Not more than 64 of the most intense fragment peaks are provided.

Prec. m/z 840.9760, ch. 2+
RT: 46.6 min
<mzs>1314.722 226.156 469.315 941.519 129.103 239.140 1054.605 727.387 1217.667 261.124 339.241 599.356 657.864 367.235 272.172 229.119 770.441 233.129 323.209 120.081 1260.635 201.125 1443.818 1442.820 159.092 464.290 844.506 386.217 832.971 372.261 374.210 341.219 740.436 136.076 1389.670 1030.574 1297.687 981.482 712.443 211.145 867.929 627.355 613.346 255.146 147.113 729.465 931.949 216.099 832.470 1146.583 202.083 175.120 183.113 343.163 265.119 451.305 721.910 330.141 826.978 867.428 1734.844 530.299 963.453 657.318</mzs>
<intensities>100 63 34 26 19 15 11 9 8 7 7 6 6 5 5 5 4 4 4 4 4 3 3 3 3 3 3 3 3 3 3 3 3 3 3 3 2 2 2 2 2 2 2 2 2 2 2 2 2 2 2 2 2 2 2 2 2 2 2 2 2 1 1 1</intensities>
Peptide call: (carb)-LPIPYITINNLNPR
How sure: 99%
Mods: carbamylation on the N-terminus; Molecular formula: C77H125N21O21; Monoisotopic mass: 1679.9359 Da; Precursor error: +0.9 ppm; Intensity explained: 70%; Cleavages seen: 9 of 13; Source protein: Pregnancy-specific beta-1-glycoprotein 9 (PSG9, Q00887); Species: Homo sapiens; Residues whose order the peaks leave open: L1-I3, T7-I8, N10-L11
Peak assignments: a1 129.103; imm Y 136.076; y1 175.120; int(PI) 211.145; a2 226.156; int(PY-CO) 233.129; y2-NH3 255.146; int(PY) 261.124; y2 272.172; a3 339.241; b3 367.235; int(IPY) 374.210; y3 386.217; b4 464.290; a5 599.356; y5 613.346; b5 627.355; y11++ 657.864; a6 712.443; y6 727.387; b6 740.436; precursor-NH3++ 832.470; precursor-NH3++ 13C 832.971; y8 941.519; y9 1054.605; y10 1217.667; y11-NH3 1297.687; y11 1314.722

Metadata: The sample was taken from Homo sapiens. enzyme=trypsin. Precursors were fragmented using HCD.